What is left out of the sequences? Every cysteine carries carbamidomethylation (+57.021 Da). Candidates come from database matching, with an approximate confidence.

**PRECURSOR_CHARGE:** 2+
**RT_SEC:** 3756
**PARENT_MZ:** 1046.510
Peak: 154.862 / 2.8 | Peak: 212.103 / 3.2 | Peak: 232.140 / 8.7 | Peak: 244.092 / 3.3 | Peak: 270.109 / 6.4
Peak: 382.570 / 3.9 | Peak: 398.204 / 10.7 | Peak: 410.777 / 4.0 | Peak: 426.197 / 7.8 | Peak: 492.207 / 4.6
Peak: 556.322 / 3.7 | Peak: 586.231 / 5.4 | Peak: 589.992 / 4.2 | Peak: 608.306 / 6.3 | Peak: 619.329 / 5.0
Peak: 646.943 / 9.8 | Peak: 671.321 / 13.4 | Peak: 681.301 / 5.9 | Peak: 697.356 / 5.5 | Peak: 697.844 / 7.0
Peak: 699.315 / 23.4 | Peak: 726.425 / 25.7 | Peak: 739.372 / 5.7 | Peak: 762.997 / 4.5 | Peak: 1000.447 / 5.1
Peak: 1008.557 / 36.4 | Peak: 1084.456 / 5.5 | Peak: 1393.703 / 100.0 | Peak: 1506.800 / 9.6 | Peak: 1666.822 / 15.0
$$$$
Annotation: y2+ +GR 232.140; y7+ 726.425; y10+ +PGQ 1008.557; y13+ +PCQ 1393.703; y13++ 697.356; y14+ +I 1506.800; y15+ +C 1666.822; b3+ +GPD 270.109; b5+ +GV 426.197; b6+ +C 586.231; b7+ +I 699.315; b10+ +PCQ 1084.456; b7-H2O+ 681.301; a5+ 398.204; a7+ 671.321
Top candidate: GPDGVCIPCQPGQPGQLVGR
How sure: 0.90
Alternative assignments: n/a
Theoretical neutral mass: 2090.9990 Da; Backbone bonds with an ion: 7 of 19; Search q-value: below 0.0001; Protein match: Long-chain fatty acid transport protein 4 (Slc27a4, Q91VE0); Residues: 431-450; Taxon: Mus musculus; Precursor neutral mass: 2091.005 Da; Stretches of unproven order: G1-D3, G4-V5, P8-Q10, P11-Q13, P14-V18, G19-R20

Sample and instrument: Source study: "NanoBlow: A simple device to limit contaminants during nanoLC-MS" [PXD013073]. The sample was taken from Mus musculus. Sample conditions: material: brain tryptic digest; dose: 100 ng peptide injected. enzyme=trypsin. The instrument was Q Exactive, and the fragmentation method was HCD.